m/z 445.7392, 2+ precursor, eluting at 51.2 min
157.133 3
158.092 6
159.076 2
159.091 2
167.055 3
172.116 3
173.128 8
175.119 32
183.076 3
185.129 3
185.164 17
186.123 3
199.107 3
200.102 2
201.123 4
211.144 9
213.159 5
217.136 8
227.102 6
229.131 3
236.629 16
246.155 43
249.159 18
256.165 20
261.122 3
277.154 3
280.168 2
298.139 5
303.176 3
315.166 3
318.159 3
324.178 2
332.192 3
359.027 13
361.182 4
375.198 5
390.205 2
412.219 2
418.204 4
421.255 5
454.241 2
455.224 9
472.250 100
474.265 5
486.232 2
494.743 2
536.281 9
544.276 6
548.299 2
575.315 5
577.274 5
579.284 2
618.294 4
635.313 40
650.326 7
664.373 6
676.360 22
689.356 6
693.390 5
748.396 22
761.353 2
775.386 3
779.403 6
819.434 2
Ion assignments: y1 (175.119), y2 (246.155), y3 (375.198), y4 (472.250), y4++ (236.629), y5 (635.313), y5++ (318.159), y6 (748.396), y7 (819.434), b3 (256.165), y1-NH3 (158.092), y2-NH3 (229.131), y4-H2O (454.241), y4-NH3 (455.224), AL-CO internal (157.133), AL internal (185.129), PE-CO internal (199.107), PE internal (227.102), LY-CO internal (249.159), YP internal (261.122), LY internal (277.154), PEA internal (298.139)
Best hit: AALYPEAR, probability 99%
Formula: C40H63N11O12; Precursor error: -2.2 ppm; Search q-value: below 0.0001; From protein: Sulfite reductase, putative (SPO2634, Q5LQ62); Protein positions: 543-550; Species: Ruegeria pomeroyi; Measured neutral mass: 889.464 Da

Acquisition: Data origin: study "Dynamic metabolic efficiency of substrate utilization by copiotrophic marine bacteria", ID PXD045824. Species in the dataset: Alteromonas macleodii and Ruegeria pomeroyi DSS-3. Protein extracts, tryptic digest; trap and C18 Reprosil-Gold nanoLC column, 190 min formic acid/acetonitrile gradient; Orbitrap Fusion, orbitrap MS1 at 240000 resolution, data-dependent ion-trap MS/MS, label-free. Conditions of this sample: strain: DSS-3; material: cells; medium: acetate. Digest: trypsin. Data were collected on Orbitrap Fusion.